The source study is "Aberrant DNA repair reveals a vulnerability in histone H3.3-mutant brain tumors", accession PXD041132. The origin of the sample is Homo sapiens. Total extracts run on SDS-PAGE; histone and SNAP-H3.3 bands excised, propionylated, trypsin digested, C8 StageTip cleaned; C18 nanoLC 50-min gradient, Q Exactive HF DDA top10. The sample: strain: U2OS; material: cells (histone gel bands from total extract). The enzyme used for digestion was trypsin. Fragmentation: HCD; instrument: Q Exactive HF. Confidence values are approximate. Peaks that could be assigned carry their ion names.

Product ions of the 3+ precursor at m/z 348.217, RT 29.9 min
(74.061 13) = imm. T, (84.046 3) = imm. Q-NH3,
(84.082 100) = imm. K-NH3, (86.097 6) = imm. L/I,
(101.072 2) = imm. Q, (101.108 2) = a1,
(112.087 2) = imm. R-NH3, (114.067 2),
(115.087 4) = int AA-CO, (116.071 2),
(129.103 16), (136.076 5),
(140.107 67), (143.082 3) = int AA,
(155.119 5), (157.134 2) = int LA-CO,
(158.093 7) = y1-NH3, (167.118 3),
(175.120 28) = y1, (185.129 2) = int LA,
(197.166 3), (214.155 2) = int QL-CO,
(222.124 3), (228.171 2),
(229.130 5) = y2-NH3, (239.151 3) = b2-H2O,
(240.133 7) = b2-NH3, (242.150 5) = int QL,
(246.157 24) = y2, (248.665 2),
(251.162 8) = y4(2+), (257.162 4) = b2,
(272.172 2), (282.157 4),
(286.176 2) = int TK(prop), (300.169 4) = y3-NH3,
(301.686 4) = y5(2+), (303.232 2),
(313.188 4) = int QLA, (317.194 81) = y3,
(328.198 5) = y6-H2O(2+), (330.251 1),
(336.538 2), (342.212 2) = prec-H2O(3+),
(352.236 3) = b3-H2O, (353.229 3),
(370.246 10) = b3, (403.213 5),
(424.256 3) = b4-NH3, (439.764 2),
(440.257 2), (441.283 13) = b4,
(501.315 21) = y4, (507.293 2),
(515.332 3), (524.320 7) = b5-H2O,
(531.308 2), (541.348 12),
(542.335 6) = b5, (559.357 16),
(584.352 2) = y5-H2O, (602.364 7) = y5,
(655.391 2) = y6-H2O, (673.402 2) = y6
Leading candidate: KQLATK(prop)AAR - strong
Calculated monoisotopic mass: 1041.6295 Da